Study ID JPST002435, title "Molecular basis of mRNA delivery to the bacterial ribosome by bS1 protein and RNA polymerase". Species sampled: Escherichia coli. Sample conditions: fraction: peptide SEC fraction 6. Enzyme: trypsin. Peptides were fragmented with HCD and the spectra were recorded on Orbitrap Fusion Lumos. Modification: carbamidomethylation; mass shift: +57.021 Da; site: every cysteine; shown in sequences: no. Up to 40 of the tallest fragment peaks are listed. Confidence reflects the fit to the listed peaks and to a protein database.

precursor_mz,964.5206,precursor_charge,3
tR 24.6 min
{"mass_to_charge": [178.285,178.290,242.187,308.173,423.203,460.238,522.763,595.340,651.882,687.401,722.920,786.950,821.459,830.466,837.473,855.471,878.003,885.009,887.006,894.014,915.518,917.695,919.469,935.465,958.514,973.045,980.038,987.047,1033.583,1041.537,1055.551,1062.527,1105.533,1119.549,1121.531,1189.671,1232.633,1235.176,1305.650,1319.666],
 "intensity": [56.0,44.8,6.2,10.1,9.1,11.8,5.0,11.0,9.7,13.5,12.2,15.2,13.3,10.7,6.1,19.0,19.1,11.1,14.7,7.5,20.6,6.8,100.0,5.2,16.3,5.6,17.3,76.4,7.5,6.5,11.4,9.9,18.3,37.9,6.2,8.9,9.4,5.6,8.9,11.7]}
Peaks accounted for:
308.173 → b3
423.203 → y3
460.238 → y8^2+
522.763 → y9-H2O^2+
595.340 → b12^2+
651.882 → b13^2+
687.401 → b14^2+
722.920 → b15^2+
786.950 → b16^2+
821.459 → b17-H2O^2+
830.466 → b17^2+
855.471 → y8-CH4SO
878.003 → b18-H2O^2+
887.006 → b18^2+
915.518 → b19^2+
919.469 → y8
958.514 → precursor-H2O^3+
987.047 → b20^2+
1033.583 → b10
1055.551 → y10-CH4SO
1062.527 → y9
1119.549 → y10
1189.671 → b12
1232.633 → y11
1235.176 → b25^2+
1319.666 → y12
Possible peptides:
- GHIINKGEAIGVIAAQSIGE(me)PGTQLTM(ox)R: possible, 40%